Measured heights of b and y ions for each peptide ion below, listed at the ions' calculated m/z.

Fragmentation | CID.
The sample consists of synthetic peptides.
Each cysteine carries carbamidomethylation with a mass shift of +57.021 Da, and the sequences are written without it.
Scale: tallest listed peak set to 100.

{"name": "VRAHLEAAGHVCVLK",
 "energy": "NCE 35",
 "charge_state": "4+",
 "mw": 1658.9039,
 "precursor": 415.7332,
 "peaks": [
  {"mz": 147.113, "abundance": 14, "label": "y1"},
  {"mz": 155.429, "abundance": 1, "label": "b4^3"},
  {"mz": 164.111, "abundance": 1, "label": "b3^2"},
  {"mz": 180.136, "abundance": 1, "label": "y3^2"},
  {"mz": 193.124, "abundance": 1, "label": "b5^3"},
  {"mz": 232.640, "abundance": 15, "label": "b4^2"},
  {"mz": 236.138, "abundance": 1, "label": "b6^3"},
  {"mz": 256.177, "abundance": 3, "label": "b2"},
  {"mz": 259.817, "abundance": 15, "label": "b7^3"},
  {"mz": 260.152, "abundance": 15, "label": "y4^2"},
  {"mz": 260.197, "abundance": 15, "label": "y2"},
  {"mz": 271.486, "abundance": 1, "label": "y7^3"},
  {"mz": 289.182, "abundance": 25, "label": "b5^2"},
  {"mz": 295.165, "abundance": 3, "label": "y8^3"},
  {"mz": 309.686, "abundance": 24, "label": "y5^2"},
  {"mz": 318.845, "abundance": 1, "label": "y9^3"},
  {"mz": 327.214, "abundance": 2, "label": "b3"},
  {"mz": 348.190, "abundance": 47, "label": "b10^3"},
  {"mz": 353.703, "abundance": 46, "label": "b6^2"},
  {"mz": 359.265, "abundance": 15, "label": "y3"},
  {"mz": 378.215, "abundance": 8, "label": "y6^2"},
  {"mz": 381.212, "abundance": 13, "label": "b11^3"},
  {"mz": 389.222, "abundance": 16, "label": "b7^2"},
  {"mz": 399.553, "abundance": 55, "label": "y11^3"},
  {"mz": 406.726, "abundance": 33, "label": "y7^2"},
  {"mz": 434.556, "abundance": 100, "label": "b12^3"},
  {"mz": 442.245, "abundance": 19, "label": "y8^2"},
  {"mz": 445.240, "abundance": 4, "label": "y12^3"},
  {"mz": 453.251, "abundance": 33, "label": "b9^2"},
  {"mz": 464.273, "abundance": 92, "label": "b4"},
  {"mz": 467.579, "abundance": 52, "label": "b13^3"},
  {"mz": 477.763, "abundance": 99, "label": "y9^2"},
  {"mz": 505.273, "abundance": 7, "label": "b14^3"},
  {"mz": 519.296, "abundance": 45, "label": "y4"},
  {"mz": 521.781, "abundance": 55, "label": "b10^2"},
  {"mz": 542.284, "abundance": 60, "label": "y10^2"},
  {"mz": 571.315, "abundance": 16, "label": "b11^2"},
  {"mz": 577.357, "abundance": 5, "label": "b5"},
  {"mz": 598.826, "abundance": 23, "label": "y11^2"},
  {"mz": 618.364, "abundance": 34, "label": "y5"},
  {"mz": 651.330, "abundance": 25, "label": "b12^2"},
  {"mz": 667.356, "abundance": 2, "label": "y12^2"},
  {"mz": 700.864, "abundance": 64, "label": "b13^2"},
  {"mz": 706.399, "abundance": 1, "label": "b6"},
  {"mz": 755.423, "abundance": 2, "label": "y6"},
  {"mz": 757.406, "abundance": 1, "label": "b14^2"},
  {"mz": 777.437, "abundance": 1, "label": "b7"},
  {"mz": 812.445, "abundance": 3, "label": "y7"},
  {"mz": 848.474, "abundance": 2, "label": "b8"},
  {"mz": 883.482, "abundance": 1, "label": "y8"},
  {"mz": 905.495, "abundance": 6, "label": "b9"},
  {"mz": 954.519, "abundance": 1, "label": "y9"},
  {"mz": 1141.623, "abundance": 1, "label": "b11"}
]}

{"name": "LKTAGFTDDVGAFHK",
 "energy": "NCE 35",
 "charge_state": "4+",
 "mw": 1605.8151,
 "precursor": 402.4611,
 "peaks": [
  {"mz": 121.597, "abundance": 1, "label": "b2^2"},
  {"mz": 147.113, "abundance": 3, "label": "y1"},
  {"mz": 168.097, "abundance": 1, "label": "y4^3"},
  {"mz": 172.121, "abundance": 2, "label": "b3^2"},
  {"mz": 187.104, "abundance": 1, "label": "y5^3"},
  {"mz": 207.639, "abundance": 1, "label": "b4^2"},
  {"mz": 216.124, "abundance": 2, "label": "y3^2"},
  {"mz": 236.150, "abundance": 2, "label": "b5^2"},
  {"mz": 242.186, "abundance": 7, "label": "b2"},
  {"mz": 251.642, "abundance": 3, "label": "y4^2"},
  {"mz": 258.470, "abundance": 1, "label": "y7^3"},
  {"mz": 280.153, "abundance": 17, "label": "y5^2"},
  {"mz": 284.172, "abundance": 4, "label": "y2"},
  {"mz": 296.812, "abundance": 2, "label": "y8^3"},
  {"mz": 309.684, "abundance": 10, "label": "b6^2"},
  {"mz": 329.687, "abundance": 55, "label": "y6^2"},
  {"mz": 330.494, "abundance": 54, "label": "y9^3"},
  {"mz": 343.234, "abundance": 3, "label": "b3"},
  {"mz": 360.208, "abundance": 6, "label": "b7^2"},
  {"mz": 387.201, "abundance": 15, "label": "y7^2"},
  {"mz": 414.271, "abundance": 6, "label": "b4"},
  {"mz": 417.721, "abundance": 1, "label": "b8^2"},
  {"mz": 422.203, "abundance": 1, "label": "y12^3"},
  {"mz": 431.240, "abundance": 10, "label": "y3"},
  {"mz": 444.714, "abundance": 36, "label": "y8^2"},
  {"mz": 455.886, "abundance": 6, "label": "y13^3"},
  {"mz": 471.293, "abundance": 6, "label": "b5"},
  {"mz": 475.235, "abundance": 38, "label": "b9^2"},
  {"mz": 487.577, "abundance": 4, "label": "b14^3"},
  {"mz": 495.238, "abundance": 100, "label": "y9^2"},
  {"mz": 498.584, "abundance": 38, "label": "y14^3"},
  {"mz": 502.277, "abundance": 19, "label": "y4"},
  {"mz": 553.280, "abundance": 2, "label": "b11^2"},
  {"mz": 559.299, "abundance": 29, "label": "y5"},
  {"mz": 568.772, "abundance": 13, "label": "y10^2"},
  {"mz": 588.798, "abundance": 20, "label": "b12^2"},
  {"mz": 597.283, "abundance": 6, "label": "y11^2"},
  {"mz": 618.361, "abundance": 9, "label": "b6"},
  {"mz": 632.801, "abundance": 1, "label": "y12^2"},
  {"mz": 658.367, "abundance": 3, "label": "y6"},
  {"mz": 662.333, "abundance": 1, "label": "b13^2"},
  {"mz": 683.325, "abundance": 2, "label": "y13^2"},
  {"mz": 719.409, "abundance": 1, "label": "b7"},
  {"mz": 747.373, "abundance": 1, "label": "y14^2"},
  {"mz": 773.394, "abundance": 1, "label": "y7"},
  {"mz": 888.421, "abundance": 1, "label": "y8"},
  {"mz": 949.463, "abundance": 1, "label": "b9"}
]}

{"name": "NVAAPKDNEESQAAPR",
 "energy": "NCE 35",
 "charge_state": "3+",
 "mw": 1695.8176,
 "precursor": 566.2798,
 "peaks": [
  {"mz": 172.108, "abundance": 1, "label": "y3^2"},
  {"mz": 175.119, "abundance": 1, "label": "y1"},
  {"mz": 214.119, "abundance": 8, "label": "b2"},
  {"mz": 272.172, "abundance": 3, "label": "y2"},
  {"mz": 285.156, "abundance": 4, "label": "b3"},
  {"mz": 291.174, "abundance": 1, "label": "b6^2"},
  {"mz": 315.172, "abundance": 2, "label": "y6^2"},
  {"mz": 343.209, "abundance": 6, "label": "y3"},
  {"mz": 356.193, "abundance": 5, "label": "b4"},
  {"mz": 379.693, "abundance": 2, "label": "y7^2"},
  {"mz": 414.246, "abundance": 5, "label": "y4"},
  {"mz": 444.215, "abundance": 2, "label": "y8^2"},
  {"mz": 453.246, "abundance": 1, "label": "b5"},
  {"mz": 470.230, "abundance": 1, "label": "b9^2"},
  {"mz": 501.236, "abundance": 2, "label": "y9^2"},
  {"mz": 534.751, "abundance": 9, "label": "b10^2"},
  {"mz": 542.305, "abundance": 5, "label": "y5"},
  {"mz": 578.267, "abundance": 1, "label": "b11^2"},
  {"mz": 581.341, "abundance": 1, "label": "b6"},
  {"mz": 629.337, "abundance": 2, "label": "y6"},
  {"mz": 642.297, "abundance": 3, "label": "b12^2"},
  {"mz": 671.323, "abundance": 18, "label": "y12^2"},
  {"mz": 677.815, "abundance": 6, "label": "b13^2"},
  {"mz": 696.367, "abundance": 1, "label": "b7"},
  {"mz": 706.842, "abundance": 13, "label": "y13^2"},
  {"mz": 713.334, "abundance": 6, "label": "b14^2"},
  {"mz": 742.360, "abundance": 100, "label": "y14^2"},
  {"mz": 758.379, "abundance": 2, "label": "y7"},
  {"mz": 810.410, "abundance": 1, "label": "b8"},
  {"mz": 887.422, "abundance": 1, "label": "y8"},
  {"mz": 939.453, "abundance": 1, "label": "b9"},
  {"mz": 1001.465, "abundance": 1, "label": "y9"},
  {"mz": 1068.496, "abundance": 1, "label": "b10"},
  {"mz": 1116.492, "abundance": 1, "label": "y10"},
  {"mz": 1155.528, "abundance": 1, "label": "b11"}
]}

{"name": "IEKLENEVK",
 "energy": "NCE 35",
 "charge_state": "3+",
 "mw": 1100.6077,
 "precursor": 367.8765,
 "peaks": [
  {"mz": 147.113, "abundance": 3, "label": "y1"},
  {"mz": 186.118, "abundance": 1, "label": "b3^2"},
  {"mz": 188.116, "abundance": 1, "label": "y3^2"},
  {"mz": 243.134, "abundance": 6, "label": "b2"},
  {"mz": 246.181, "abundance": 17, "label": "y2"},
  {"mz": 307.181, "abundance": 1, "label": "b5^2"},
  {"mz": 309.658, "abundance": 1, "label": "y5^2"},
  {"mz": 364.203, "abundance": 1, "label": "b6^2"},
  {"mz": 375.224, "abundance": 1, "label": "y3"},
  {"mz": 428.724, "abundance": 11, "label": "b7^2"},
  {"mz": 430.248, "abundance": 45, "label": "y7^2"},
  {"mz": 478.258, "abundance": 2, "label": "b8^2"},
  {"mz": 484.313, "abundance": 1, "label": "b4"},
  {"mz": 489.267, "abundance": 4, "label": "y4"},
  {"mz": 494.769, "abundance": 100, "label": "y8^2"},
  {"mz": 613.356, "abundance": 1, "label": "b5"},
  {"mz": 618.309, "abundance": 2, "label": "y5"},
  {"mz": 727.398, "abundance": 1, "label": "b6"},
  {"mz": 731.393, "abundance": 5, "label": "y6"},
  {"mz": 856.441, "abundance": 1, "label": "b7"},
  {"mz": 955.509, "abundance": 1, "label": "b8"}
]}

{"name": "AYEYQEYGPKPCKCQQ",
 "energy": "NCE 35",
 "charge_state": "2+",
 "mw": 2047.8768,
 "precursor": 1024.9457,
 "peaks": [
  {"mz": 364.150, "abundance": 7, "label": "b3"},
  {"mz": 435.166, "abundance": 13, "label": "y3"},
  {"mz": 523.250, "abundance": 1, "label": "y8^2"},
  {"mz": 527.214, "abundance": 4, "label": "b4"},
  {"mz": 563.261, "abundance": 11, "label": "y4"},
  {"mz": 615.277, "abundance": 1, "label": "b10^2"},
  {"mz": 655.272, "abundance": 8, "label": "b5"},
  {"mz": 697.813, "abundance": 9, "label": "y11^2"},
  {"mz": 723.291, "abundance": 5, "label": "y5"},
  {"mz": 761.842, "abundance": 13, "label": "y12^2"},
  {"mz": 784.315, "abundance": 22, "label": "b6"},
  {"mz": 820.344, "abundance": 100, "label": "y6"},
  {"mz": 843.374, "abundance": 54, "label": "y13^2"},
  {"mz": 887.882, "abundance": 15, "label": "b14^2"},
  {"mz": 907.895, "abundance": 39, "label": "y14^2"},
  {"mz": 947.378, "abundance": 22, "label": "b7"},
  {"mz": 948.439, "abundance": 14, "label": "y7"},
  {"mz": 951.911, "abundance": 83, "label": "b15^2"},
  {"mz": 989.427, "abundance": 19, "label": "y15^2"},
  {"mz": 1004.400, "abundance": 18, "label": "b8"},
  {"mz": 1045.492, "abundance": 26, "label": "y8"},
  {"mz": 1101.452, "abundance": 1, "label": "b9"},
  {"mz": 1102.513, "abundance": 94, "label": "y9"},
  {"mz": 1229.547, "abundance": 17, "label": "b10"},
  {"mz": 1265.577, "abundance": 53, "label": "y10"},
  {"mz": 1326.600, "abundance": 2, "label": "b11"},
  {"mz": 1394.619, "abundance": 22, "label": "y11"},
  {"mz": 1486.631, "abundance": 5, "label": "b12"},
  {"mz": 1522.678, "abundance": 5, "label": "y12"},
  {"mz": 1614.726, "abundance": 26, "label": "b13"},
  {"mz": 1685.741, "abundance": 2, "label": "y13"},
  {"mz": 1774.756, "abundance": 4, "label": "b14"},
  {"mz": 1814.784, "abundance": 1, "label": "y14"},
  {"mz": 1902.815, "abundance": 1, "label": "b15"}
]}

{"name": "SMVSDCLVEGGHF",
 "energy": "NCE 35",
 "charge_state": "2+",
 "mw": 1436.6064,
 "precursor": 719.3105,
 "peaks": [
  {"mz": 219.080, "abundance": 7, "label": "b2"},
  {"mz": 303.145, "abundance": 5, "label": "y2"},
  {"mz": 318.148, "abundance": 10, "label": "b3"},
  {"mz": 323.153, "abundance": 1, "label": "y6^2"},
  {"mz": 360.167, "abundance": 4, "label": "y3"},
  {"mz": 405.180, "abundance": 5, "label": "b4"},
  {"mz": 417.188, "abundance": 36, "label": "y4"},
  {"mz": 459.711, "abundance": 1, "label": "y8^2"},
  {"mz": 517.224, "abundance": 11, "label": "y9^2"},
  {"mz": 520.207, "abundance": 8, "label": "b5"},
  {"mz": 546.231, "abundance": 59, "label": "y5"},
  {"mz": 560.740, "abundance": 2, "label": "y10^2"},
  {"mz": 610.274, "abundance": 100, "label": "y11^2"},
  {"mz": 636.771, "abundance": 24, "label": "b12^2"},
  {"mz": 645.299, "abundance": 37, "label": "y6"},
  {"mz": 675.794, "abundance": 15, "label": "y12^2"},
  {"mz": 680.238, "abundance": 5, "label": "b6"},
  {"mz": 758.383, "abundance": 16, "label": "y7"},
  {"mz": 793.322, "abundance": 16, "label": "b7"},
  {"mz": 892.390, "abundance": 36, "label": "b8"},
  {"mz": 918.414, "abundance": 30, "label": "y8"},
  {"mz": 1021.433, "abundance": 29, "label": "b9"},
  {"mz": 1033.441, "abundance": 30, "label": "y9"},
  {"mz": 1078.454, "abundance": 4, "label": "b10"},
  {"mz": 1120.473, "abundance": 84, "label": "y10"},
  {"mz": 1135.476, "abundance": 3, "label": "b11"},
  {"mz": 1219.541, "abundance": 25, "label": "y11"},
  {"mz": 1272.535, "abundance": 1, "label": "b12"},
  {"mz": 1350.582, "abundance": 1, "label": "y12"}
]}

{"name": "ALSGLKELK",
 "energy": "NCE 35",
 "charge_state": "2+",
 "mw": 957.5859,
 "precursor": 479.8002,
 "peaks": [
  {"mz": 147.113, "abundance": 7, "label": "y1"},
  {"mz": 185.128, "abundance": 11, "label": "b2"},
  {"mz": 259.171, "abundance": 1, "label": "y4^2"},
  {"mz": 260.197, "abundance": 74, "label": "y2"},
  {"mz": 272.160, "abundance": 2, "label": "b3"},
  {"mz": 315.713, "abundance": 1, "label": "y5^2"},
  {"mz": 329.182, "abundance": 2, "label": "b4"},
  {"mz": 344.224, "abundance": 2, "label": "y6^2"},
  {"mz": 350.205, "abundance": 1, "label": "b7^2"},
  {"mz": 387.740, "abundance": 64, "label": "y7^2"},
  {"mz": 389.239, "abundance": 5, "label": "y3"},
  {"mz": 442.266, "abundance": 8, "label": "b5"},
  {"mz": 444.282, "abundance": 28, "label": "y8^2"},
  {"mz": 517.334, "abundance": 11, "label": "y4"},
  {"mz": 570.361, "abundance": 6, "label": "b6"},
  {"mz": 630.419, "abundance": 4, "label": "y5"},
  {"mz": 687.440, "abundance": 15, "label": "y6"},
  {"mz": 699.404, "abundance": 100, "label": "b7"},
  {"mz": 774.472, "abundance": 72, "label": "y7"},
  {"mz": 812.488, "abundance": 18, "label": "b8"},
  {"mz": 887.556, "abundance": 1, "label": "y8"}
]}

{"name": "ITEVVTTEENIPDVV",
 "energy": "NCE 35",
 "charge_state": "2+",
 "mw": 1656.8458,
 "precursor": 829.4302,
 "peaks": [
  {"mz": 332.182, "abundance": 2, "label": "y3"},
  {"mz": 344.182, "abundance": 3, "label": "b3"},
  {"mz": 429.234, "abundance": 72, "label": "y4"},
  {"mz": 443.250, "abundance": 6, "label": "b4"},
  {"mz": 542.318, "abundance": 26, "label": "y5"},
  {"mz": 643.366, "abundance": 23, "label": "b6"},
  {"mz": 656.361, "abundance": 12, "label": "y6"},
  {"mz": 744.414, "abundance": 15, "label": "b7"},
  {"mz": 785.404, "abundance": 39, "label": "y7"},
  {"mz": 873.456, "abundance": 7, "label": "b8"},
  {"mz": 914.447, "abundance": 9, "label": "y8"},
  {"mz": 1002.499, "abundance": 4, "label": "b9"},
  {"mz": 1015.494, "abundance": 13, "label": "y9"},
  {"mz": 1116.542, "abundance": 23, "label": "y10"},
  {"mz": 1215.610, "abundance": 6, "label": "y11"},
  {"mz": 1229.626, "abundance": 100, "label": "b11"},
  {"mz": 1314.679, "abundance": 1, "label": "y12"},
  {"mz": 1326.679, "abundance": 4, "label": "b12"},
  {"mz": 1441.706, "abundance": 3, "label": "b13"},
  {"mz": 1443.721, "abundance": 3, "label": "y13"},
  {"mz": 1540.774, "abundance": 1, "label": "b14"},
  {"mz": 1544.769, "abundance": 1, "label": "y14"}
]}

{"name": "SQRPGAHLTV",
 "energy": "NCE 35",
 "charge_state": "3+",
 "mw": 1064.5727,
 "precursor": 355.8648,
 "peaks": [
  {"mz": 110.071, "abundance": 1, "label": "imm(H)"},
  {"mz": 118.086, "abundance": 7, "label": "y1"},
  {"mz": 186.603, "abundance": 2, "label": "b3^2"},
  {"mz": 216.098, "abundance": 7, "label": "b2"},
  {"mz": 219.134, "abundance": 8, "label": "y2"},
  {"mz": 235.130, "abundance": 1, "label": "b4^2"},
  {"mz": 235.142, "abundance": 1, "label": "y4^2"},
  {"mz": 263.640, "abundance": 1, "label": "b5^2"},
  {"mz": 299.159, "abundance": 1, "label": "b6^2"},
  {"mz": 299.171, "abundance": 1, "label": "y6^2"},
  {"mz": 332.218, "abundance": 1, "label": "y3"},
  {"mz": 347.698, "abundance": 3, "label": "y7^2"},
  {"mz": 367.688, "abundance": 13, "label": "b7^2"},
  {"mz": 372.199, "abundance": 3, "label": "b3"},
  {"mz": 424.230, "abundance": 23, "label": "b8^2"},
  {"mz": 425.748, "abundance": 36, "label": "y8^2"},
  {"mz": 469.252, "abundance": 1, "label": "b4"},
  {"mz": 469.277, "abundance": 1, "label": "y4"},
  {"mz": 474.754, "abundance": 100, "label": "b9^2"},
  {"mz": 489.778, "abundance": 5, "label": "y9^2"},
  {"mz": 526.273, "abundance": 1, "label": "b5"},
  {"mz": 540.314, "abundance": 1, "label": "y5"},
  {"mz": 597.310, "abundance": 1, "label": "b6"},
  {"mz": 597.336, "abundance": 1, "label": "y6"},
  {"mz": 694.388, "abundance": 1, "label": "y7"},
  {"mz": 734.369, "abundance": 1, "label": "b7"}
]}

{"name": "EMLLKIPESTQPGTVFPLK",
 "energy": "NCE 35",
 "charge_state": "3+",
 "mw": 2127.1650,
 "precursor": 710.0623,
 "peaks": [
  {"mz": 252.663, "abundance": 1, "label": "y4^2"},
  {"mz": 260.197, "abundance": 1, "label": "y2"},
  {"mz": 261.090, "abundance": 1, "label": "b2"},
  {"mz": 302.197, "abundance": 1, "label": "y5^2"},
  {"mz": 308.180, "abundance": 1, "label": "b5^2"},
  {"mz": 352.721, "abundance": 1, "label": "y6^2"},
  {"mz": 357.250, "abundance": 6, "label": "y3"},
  {"mz": 374.174, "abundance": 2, "label": "b3"},
  {"mz": 381.231, "abundance": 1, "label": "y7^2"},
  {"mz": 413.249, "abundance": 1, "label": "b7^2"},
  {"mz": 429.758, "abundance": 44, "label": "y8^2"},
  {"mz": 477.770, "abundance": 1, "label": "b8^2"},
  {"mz": 487.258, "abundance": 2, "label": "b4"},
  {"mz": 493.787, "abundance": 3, "label": "y9^2"},
  {"mz": 504.318, "abundance": 8, "label": "y4"},
  {"mz": 521.286, "abundance": 1, "label": "b9^2"},
  {"mz": 544.311, "abundance": 4, "label": "y10^2"},
  {"mz": 571.810, "abundance": 4, "label": "b10^2"},
  {"mz": 587.827, "abundance": 2, "label": "y11^2"},
  {"mz": 603.386, "abundance": 4, "label": "y5"},
  {"mz": 615.353, "abundance": 1, "label": "b5"},
  {"mz": 635.839, "abundance": 29, "label": "b11^2"},
  {"mz": 652.348, "abundance": 1, "label": "y12^2"},
  {"mz": 684.366, "abundance": 3, "label": "b12^2"},
  {"mz": 700.875, "abundance": 9, "label": "y13^2"},
  {"mz": 704.434, "abundance": 2, "label": "y6"},
  {"mz": 728.438, "abundance": 6, "label": "b6"},
  {"mz": 757.417, "abundance": 5, "label": "y14^2"},
  {"mz": 761.456, "abundance": 6, "label": "y7"},
  {"mz": 763.400, "abundance": 2, "label": "b14^2"},
  {"mz": 812.934, "abundance": 5, "label": "b15^2"},
  {"mz": 821.464, "abundance": 8, "label": "y15^2"},
  {"mz": 825.490, "abundance": 1, "label": "b7"},
  {"mz": 858.508, "abundance": 100, "label": "y8"},
  {"mz": 878.006, "abundance": 10, "label": "y16^2"},
  {"mz": 934.548, "abundance": 12, "label": "y17^2"},
  {"mz": 934.995, "abundance": 12, "label": "b17^2"},
  {"mz": 954.533, "abundance": 2, "label": "b8"},
  {"mz": 986.567, "abundance": 3, "label": "y9"},
  {"mz": 1000.068, "abundance": 1, "label": "y18^2"},
  {"mz": 1041.565, "abundance": 1, "label": "b9"},
  {"mz": 1087.615, "abundance": 1, "label": "y10"},
  {"mz": 1142.613, "abundance": 5, "label": "b10"},
  {"mz": 1174.647, "abundance": 1, "label": "y11"},
  {"mz": 1270.671, "abundance": 8, "label": "b11"},
  {"mz": 1367.724, "abundance": 1, "label": "b12"},
  {"mz": 1400.742, "abundance": 1, "label": "y13"},
  {"mz": 1624.861, "abundance": 1, "label": "b15"},
  {"mz": 1755.005, "abundance": 1, "label": "y16"}
]}

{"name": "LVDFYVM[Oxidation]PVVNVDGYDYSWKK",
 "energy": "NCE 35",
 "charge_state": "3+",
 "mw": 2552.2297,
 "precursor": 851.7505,
 "peaks": [
  {"mz": 275.208, "abundance": 1, "label": "y2"},
  {"mz": 328.187, "abundance": 12, "label": "b3"},
  {"mz": 356.195, "abundance": 1, "label": "y5^2"},
  {"mz": 461.287, "abundance": 1, "label": "y3"},
  {"mz": 475.255, "abundance": 5, "label": "b4"},
  {"mz": 495.240, "abundance": 1, "label": "y7^2"},
  {"mz": 523.751, "abundance": 4, "label": "y8^2"},
  {"mz": 548.319, "abundance": 2, "label": "y4"},
  {"mz": 581.264, "abundance": 2, "label": "y9^2"},
  {"mz": 638.318, "abundance": 19, "label": "b5"},
  {"mz": 711.382, "abundance": 7, "label": "y5"},
  {"mz": 737.354, "abundance": 23, "label": "y12^2"},
  {"mz": 737.387, "abundance": 23, "label": "b6"},
  {"mz": 786.888, "abundance": 7, "label": "y13^2"},
  {"mz": 826.409, "abundance": 4, "label": "y6"},
  {"mz": 835.415, "abundance": 40, "label": "y14^2"},
  {"mz": 884.422, "abundance": 7, "label": "b7"},
  {"mz": 958.467, "abundance": 100, "label": "y16^2"},
  {"mz": 981.475, "abundance": 3, "label": "b8"},
  {"mz": 989.473, "abundance": 2, "label": "y7"},
  {"mz": 1039.998, "abundance": 92, "label": "y17^2"},
  {"mz": 1046.494, "abundance": 5, "label": "y8"},
  {"mz": 1080.543, "abundance": 2, "label": "b9"},
  {"mz": 1179.612, "abundance": 1, "label": "b10"},
  {"mz": 1204.069, "abundance": 1, "label": "b20^2"},
  {"mz": 1220.580, "abundance": 3, "label": "y20^2"},
  {"mz": 1260.589, "abundance": 1, "label": "y10"},
  {"mz": 1293.655, "abundance": 2, "label": "b11"},
  {"mz": 1374.632, "abundance": 1, "label": "y11"},
  {"mz": 1473.701, "abundance": 1, "label": "y12"},
  {"mz": 1572.769, "abundance": 1, "label": "y13"},
  {"mz": 1669.822, "abundance": 1, "label": "y14"},
  {"mz": 1727.835, "abundance": 1, "label": "b15"},
  {"mz": 1816.857, "abundance": 1, "label": "y15"},
  {"mz": 1915.926, "abundance": 1, "label": "y16"}
]}

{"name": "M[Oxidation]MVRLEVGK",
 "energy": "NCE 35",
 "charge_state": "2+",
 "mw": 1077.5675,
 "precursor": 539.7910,
 "peaks": [
  {"mz": 204.134, "abundance": 26, "label": "y2"},
  {"mz": 267.630, "abundance": 2, "label": "b4^2"},
  {"mz": 273.168, "abundance": 1, "label": "y5^2"},
  {"mz": 279.083, "abundance": 5, "label": "b2"},
  {"mz": 303.203, "abundance": 62, "label": "y3"},
  {"mz": 324.172, "abundance": 1, "label": "b5^2"},
  {"mz": 351.219, "abundance": 2, "label": "y6^2"},
  {"mz": 378.152, "abundance": 4, "label": "b3"},
  {"mz": 388.693, "abundance": 3, "label": "b6^2"},
  {"mz": 400.753, "abundance": 5, "label": "y7^2"},
  {"mz": 432.245, "abundance": 5, "label": "y4"},
  {"mz": 438.228, "abundance": 4, "label": "b7^2"},
  {"mz": 466.738, "abundance": 8, "label": "b8^2"},
  {"mz": 534.253, "abundance": 8, "label": "b4"},
  {"mz": 545.329, "abundance": 4, "label": "y5"},
  {"mz": 647.337, "abundance": 5, "label": "b5"},
  {"mz": 701.430, "abundance": 9, "label": "y6"},
  {"mz": 776.379, "abundance": 100, "label": "b6"},
  {"mz": 800.499, "abundance": 14, "label": "y7"},
  {"mz": 875.448, "abundance": 60, "label": "b7"},
  {"mz": 931.539, "abundance": 3, "label": "y8"},
  {"mz": 932.469, "abundance": 41, "label": "b8"}
]}